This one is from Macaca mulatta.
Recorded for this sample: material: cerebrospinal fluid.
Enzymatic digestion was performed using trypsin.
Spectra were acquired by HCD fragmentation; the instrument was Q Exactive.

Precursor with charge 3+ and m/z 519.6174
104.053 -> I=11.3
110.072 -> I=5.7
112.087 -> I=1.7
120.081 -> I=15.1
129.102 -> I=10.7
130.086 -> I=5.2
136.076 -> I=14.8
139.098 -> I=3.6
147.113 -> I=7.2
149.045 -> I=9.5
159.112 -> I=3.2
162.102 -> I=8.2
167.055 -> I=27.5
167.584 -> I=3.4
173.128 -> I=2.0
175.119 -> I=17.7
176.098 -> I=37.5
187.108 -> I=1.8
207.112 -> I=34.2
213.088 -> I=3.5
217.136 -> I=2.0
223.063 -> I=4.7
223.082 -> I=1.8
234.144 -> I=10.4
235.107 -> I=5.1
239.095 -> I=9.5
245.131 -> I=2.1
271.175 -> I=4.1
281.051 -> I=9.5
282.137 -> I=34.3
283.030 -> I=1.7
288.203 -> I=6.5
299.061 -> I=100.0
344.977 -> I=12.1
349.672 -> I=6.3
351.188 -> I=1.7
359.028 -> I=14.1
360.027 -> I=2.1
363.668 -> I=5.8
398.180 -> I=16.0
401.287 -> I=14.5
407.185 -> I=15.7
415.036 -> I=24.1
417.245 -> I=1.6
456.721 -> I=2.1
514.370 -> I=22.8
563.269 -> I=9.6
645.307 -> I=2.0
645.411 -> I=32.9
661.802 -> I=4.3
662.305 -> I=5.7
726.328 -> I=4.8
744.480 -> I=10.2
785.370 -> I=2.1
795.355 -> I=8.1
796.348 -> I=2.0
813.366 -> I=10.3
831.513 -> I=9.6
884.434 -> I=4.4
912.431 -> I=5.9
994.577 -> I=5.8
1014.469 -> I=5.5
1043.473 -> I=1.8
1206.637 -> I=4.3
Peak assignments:
175.12	y_1 +R
288.20	y_2 +L
401.29	y_3 +L
514.37	y_4 +L
645.41	y_5 +M
744.48	y_6 +V
831.51	y_7 +S
994.58	y_8 +Y
351.19	b_2 +RH(cam)
176.10	b_2²⁺
563.27	b_4 +PD
282.14	b_4²⁺
726.33	b_5 +Y
363.67	b_5²⁺
813.37	b_6 +S
407.19	b_6²⁺
912.43	b_7 +V
456.72	b_7²⁺
1043.47	b_8 +M
271.18	y_2-NH3
167.58	b_2-NH3²⁺
795.36	b_6-H2O
398.18	b_6-H2O²⁺
785.37	a_6
884.43	a_7
159.11	internal SV-CO
187.11	internal SV
213.09	internal PD
217.14	internal ML-CO
245.13	internal ML
104.05	immonium M
110.07	immonium H
112.09	immonium R-NH3
136.08	immonium Y
Top candidate: RH(cam)PDYSVMLLLR
Match confidence: likely, 70%
Measured neutral mass: 1555.830 Da